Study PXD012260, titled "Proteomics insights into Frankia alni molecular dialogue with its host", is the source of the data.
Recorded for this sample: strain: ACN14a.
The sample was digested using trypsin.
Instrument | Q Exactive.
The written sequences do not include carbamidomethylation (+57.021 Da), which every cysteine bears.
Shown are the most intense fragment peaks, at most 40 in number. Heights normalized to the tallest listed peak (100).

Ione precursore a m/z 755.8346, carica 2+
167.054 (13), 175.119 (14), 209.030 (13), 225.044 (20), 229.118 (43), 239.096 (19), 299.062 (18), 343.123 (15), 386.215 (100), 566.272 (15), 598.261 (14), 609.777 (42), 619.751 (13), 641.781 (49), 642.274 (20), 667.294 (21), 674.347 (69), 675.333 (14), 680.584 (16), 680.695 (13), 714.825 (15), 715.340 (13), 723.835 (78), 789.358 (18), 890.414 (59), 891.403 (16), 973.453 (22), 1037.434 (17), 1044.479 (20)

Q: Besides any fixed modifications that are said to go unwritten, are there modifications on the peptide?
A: Yes. To report: oxidation on M6.

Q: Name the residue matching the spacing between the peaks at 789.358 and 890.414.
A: With a residue mass of 101.048, threonine (T) matches the gap of 101.056.

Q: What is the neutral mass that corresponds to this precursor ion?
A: M = (m/z − 1.00728) × 2 = 1509.655 Da.

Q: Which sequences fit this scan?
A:
* LDSSAM[+15.9949]TDCKPNR, 0.99

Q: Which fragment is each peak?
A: 175.12 (y1); 229.12 (b2); 386.22 (y3); 598.26 (y10(2+)); 609.78 (y11-CH4SO(2+)); 641.78 (y11(2+)); 674.35 (y5); 723.84 (parent-CH4SO(2+)); 789.36 (y6); 890.41 (y7); 973.45 (y8-CH4SO); 1037.43 (y8)

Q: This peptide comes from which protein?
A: Uncharacterized protein (FRAAL1218, Q0RRE0), residues 381 to 393.

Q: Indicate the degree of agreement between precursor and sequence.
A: The m/z calculates to 755.8349, so the error is -0.4 ppm.